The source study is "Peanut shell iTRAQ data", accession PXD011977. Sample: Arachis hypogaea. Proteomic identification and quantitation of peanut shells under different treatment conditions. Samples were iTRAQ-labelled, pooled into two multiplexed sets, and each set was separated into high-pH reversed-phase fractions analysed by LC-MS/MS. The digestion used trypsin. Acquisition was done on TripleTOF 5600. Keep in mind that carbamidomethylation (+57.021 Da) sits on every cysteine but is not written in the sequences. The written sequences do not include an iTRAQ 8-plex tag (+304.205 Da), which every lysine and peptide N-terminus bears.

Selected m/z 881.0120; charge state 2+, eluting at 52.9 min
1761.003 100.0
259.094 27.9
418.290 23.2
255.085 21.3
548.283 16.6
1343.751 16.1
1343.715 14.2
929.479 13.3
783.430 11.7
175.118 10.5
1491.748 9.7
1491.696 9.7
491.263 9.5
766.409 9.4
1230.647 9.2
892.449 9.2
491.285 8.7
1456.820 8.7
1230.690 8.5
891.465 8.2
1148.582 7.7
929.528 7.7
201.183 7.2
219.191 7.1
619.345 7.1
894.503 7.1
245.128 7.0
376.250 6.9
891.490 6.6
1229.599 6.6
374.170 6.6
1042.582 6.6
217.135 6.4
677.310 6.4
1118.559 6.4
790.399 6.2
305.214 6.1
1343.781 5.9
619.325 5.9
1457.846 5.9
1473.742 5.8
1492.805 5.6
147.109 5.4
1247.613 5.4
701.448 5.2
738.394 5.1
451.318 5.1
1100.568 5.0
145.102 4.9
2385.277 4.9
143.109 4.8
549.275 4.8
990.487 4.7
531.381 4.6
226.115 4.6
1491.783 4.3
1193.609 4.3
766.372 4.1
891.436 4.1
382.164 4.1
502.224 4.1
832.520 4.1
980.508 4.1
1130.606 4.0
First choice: IISTIPGMENLLR, probability 90%
Bond coverage: 5 of 12; Observed mass: 1760.009 Da; Order taken from the database: S3-T4, P6-L12
Fragment annotation: 175.118 (y1), 305.214 (whole tag), 418.290 (b1), 531.381 (b2), 701.448 (b4-H2O), 929.479 (y8), 1042.582 (y9), 1230.647 (y11), 1343.715 (b10-NH3), 1343.751 (y12), 1456.820 (b11-NH3)